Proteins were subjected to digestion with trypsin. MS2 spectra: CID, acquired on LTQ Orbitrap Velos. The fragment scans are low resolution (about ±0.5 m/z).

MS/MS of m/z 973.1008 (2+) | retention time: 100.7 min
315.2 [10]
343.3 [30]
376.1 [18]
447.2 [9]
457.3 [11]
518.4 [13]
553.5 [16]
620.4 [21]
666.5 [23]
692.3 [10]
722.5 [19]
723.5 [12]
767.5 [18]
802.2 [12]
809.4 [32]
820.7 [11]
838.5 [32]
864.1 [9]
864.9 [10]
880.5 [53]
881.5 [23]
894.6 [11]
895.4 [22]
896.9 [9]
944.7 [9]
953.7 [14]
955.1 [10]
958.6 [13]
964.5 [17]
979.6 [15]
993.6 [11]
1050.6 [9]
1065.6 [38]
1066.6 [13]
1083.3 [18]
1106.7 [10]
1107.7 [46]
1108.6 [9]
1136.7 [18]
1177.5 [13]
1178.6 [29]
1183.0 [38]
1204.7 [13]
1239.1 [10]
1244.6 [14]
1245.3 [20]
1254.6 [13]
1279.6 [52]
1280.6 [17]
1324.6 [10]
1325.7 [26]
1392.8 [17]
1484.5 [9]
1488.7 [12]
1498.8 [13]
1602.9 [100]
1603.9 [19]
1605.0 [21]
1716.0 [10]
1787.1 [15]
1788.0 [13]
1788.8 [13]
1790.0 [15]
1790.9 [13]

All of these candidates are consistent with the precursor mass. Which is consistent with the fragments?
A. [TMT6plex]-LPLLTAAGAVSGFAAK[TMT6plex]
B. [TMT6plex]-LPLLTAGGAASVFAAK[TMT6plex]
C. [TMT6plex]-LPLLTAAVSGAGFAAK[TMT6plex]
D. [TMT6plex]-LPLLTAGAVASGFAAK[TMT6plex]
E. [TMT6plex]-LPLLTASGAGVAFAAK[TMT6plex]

It's D: [TMT6plex]-LPLLTAGAVASGFAAK[TMT6plex]. A count of matched b and y ions gives 20 for A, 19 for B, 17 for C, 23 for D and 16 for E.

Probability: 99%
Peak identities:
1602.9 y15+
880.5 y7+
1279.6 y12+
1107.7 y10+
1065.6 b9+
838.5 b6+
809.4 y6+
343.3 b1+
1178.6 y11+
881.5 y7+ isotope
666.5 b4+
895.4 b7+
722.5 y5+
1603.9 y15+ isotope
376.1 y1+
1136.7 b10+
767.5 b5+
1392.8 y13+
553.5 b3+
979.6 y8+
1066.6 b9+ isotope
518.4 y3+
1498.8 b14+
802.2 y15++
315.2 a1+
1108.6 y10+ isotope
1050.6 y9+
447.2 y2+